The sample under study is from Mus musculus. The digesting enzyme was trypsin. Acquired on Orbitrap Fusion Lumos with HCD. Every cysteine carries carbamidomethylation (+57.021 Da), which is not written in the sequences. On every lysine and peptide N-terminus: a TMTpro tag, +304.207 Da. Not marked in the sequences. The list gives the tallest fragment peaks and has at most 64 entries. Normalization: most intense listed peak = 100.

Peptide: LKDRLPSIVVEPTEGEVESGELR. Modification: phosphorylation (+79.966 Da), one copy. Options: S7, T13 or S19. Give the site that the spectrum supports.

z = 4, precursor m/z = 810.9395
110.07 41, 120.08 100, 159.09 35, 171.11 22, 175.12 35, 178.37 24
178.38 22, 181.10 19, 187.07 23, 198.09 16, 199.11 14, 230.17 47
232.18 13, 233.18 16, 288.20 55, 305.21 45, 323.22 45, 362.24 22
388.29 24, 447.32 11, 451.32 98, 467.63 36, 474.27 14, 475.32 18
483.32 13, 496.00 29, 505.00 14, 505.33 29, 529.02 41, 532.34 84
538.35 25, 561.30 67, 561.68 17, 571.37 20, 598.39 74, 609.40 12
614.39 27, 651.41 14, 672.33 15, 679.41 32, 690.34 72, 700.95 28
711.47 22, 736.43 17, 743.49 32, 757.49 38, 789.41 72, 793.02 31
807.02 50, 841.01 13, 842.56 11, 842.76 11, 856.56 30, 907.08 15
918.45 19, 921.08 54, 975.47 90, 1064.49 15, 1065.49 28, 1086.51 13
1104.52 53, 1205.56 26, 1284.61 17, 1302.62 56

The modification sits at S7, so the peptide is LKDRLPS[Phospho]IVVEPTEGEVESGELR. Supporting ion data: y11 at 1205.56 and y12 at 1302.62. Fit: S7, not T13. The modification must be on S7, not on S19, to fit y6 at 690.34, y7 at 789.41 and y9 at 975.47.

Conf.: secure
Annotated peaks: 171.11 is int PT-CO, 175.12 is y1, 181.10 is int PT-H2O, 187.07 is int EG, 199.11 is int PT, 288.20 is y2, 305.21 is tag ion, 474.27 is y4, 483.32 is b3++, 561.30 is y5, 609.40 is b5-NH3++, 672.33 is y6-H2O, 690.34 is y6, 700.95 is b7-H3PO4++, 757.49 is b8-H3PO4++, 789.41 is y7, 807.02 is b9-H3PO4++, 856.56 is b10-H3PO4++, 918.45 is y8, 921.08 is b11-H3PO4++, 975.47 is y9, 1086.51 is y10-H2O, 1104.52 is y10, 1205.56 is y11, 1284.61 is y12-H2O, 1302.62 is y12